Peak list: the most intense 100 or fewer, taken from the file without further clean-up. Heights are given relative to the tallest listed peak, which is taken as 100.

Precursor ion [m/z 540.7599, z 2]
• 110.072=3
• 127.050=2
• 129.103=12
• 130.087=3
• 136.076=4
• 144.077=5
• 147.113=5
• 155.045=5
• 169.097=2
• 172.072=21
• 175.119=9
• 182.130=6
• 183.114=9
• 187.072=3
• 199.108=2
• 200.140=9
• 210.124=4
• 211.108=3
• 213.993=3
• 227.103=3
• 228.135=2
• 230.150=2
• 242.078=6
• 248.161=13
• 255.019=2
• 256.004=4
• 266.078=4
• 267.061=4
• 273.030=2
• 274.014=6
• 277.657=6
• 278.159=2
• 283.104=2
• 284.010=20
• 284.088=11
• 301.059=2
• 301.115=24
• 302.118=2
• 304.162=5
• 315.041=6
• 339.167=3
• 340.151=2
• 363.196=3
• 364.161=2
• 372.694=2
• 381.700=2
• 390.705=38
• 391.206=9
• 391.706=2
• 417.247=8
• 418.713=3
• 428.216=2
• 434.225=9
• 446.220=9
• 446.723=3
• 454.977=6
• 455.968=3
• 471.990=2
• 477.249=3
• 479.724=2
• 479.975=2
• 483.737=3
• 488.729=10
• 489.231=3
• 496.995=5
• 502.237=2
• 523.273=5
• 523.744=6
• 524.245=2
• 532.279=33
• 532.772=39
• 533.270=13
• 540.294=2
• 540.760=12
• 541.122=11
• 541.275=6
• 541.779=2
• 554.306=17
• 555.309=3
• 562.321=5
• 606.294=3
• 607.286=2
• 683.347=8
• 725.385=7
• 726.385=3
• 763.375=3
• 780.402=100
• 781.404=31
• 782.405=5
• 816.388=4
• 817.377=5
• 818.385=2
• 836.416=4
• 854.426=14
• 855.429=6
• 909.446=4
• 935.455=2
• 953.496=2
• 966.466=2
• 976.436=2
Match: NGEPEHIER (99%)
Precursor error: +5.2 ppm
Intensity explained: 50%
Bonds covered: 8 of 8
Source protein: Delta(14)-sterol reductase LBR (LBR, Q14739)
Taxon: Homo sapiens
Measured neutral mass: 1079.505 Da
Peak annotations:
110.072,imm. H
144.077,a2
155.045,b2-17
172.072,b2
175.119,y1
187.072,int(GE)
199.108,int(EP-28)
227.103,int(EP)
277.657,y4(2+)
278.159,y4(2+) isotope
283.104,b3-18
284.088,b3-17
301.115,b3
302.118,b3 isotope
304.162,y2
364.161,int(PEH)
381.700,y6-18(2+)
390.705,y6(2+)
391.206,y6(2+) isotope
391.706,y6(2+) 2nd isotope
417.247,y3
446.220,y7-18(2+)
446.723,y7-18(2+) isotope
477.249,int(PEHI)
483.737,y8(2+)
540.760,precursor(2+)
554.306,y4
555.309,y4 isotope
606.294,int(PEHIE)
683.347,y5
763.375,y6-17
780.402,y6
781.404,y6 isotope
782.405,y6 2nd isotope
909.446,y7
966.466,y8

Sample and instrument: Origin (species): Homo sapiens. MS/MS fragmentation: HCD.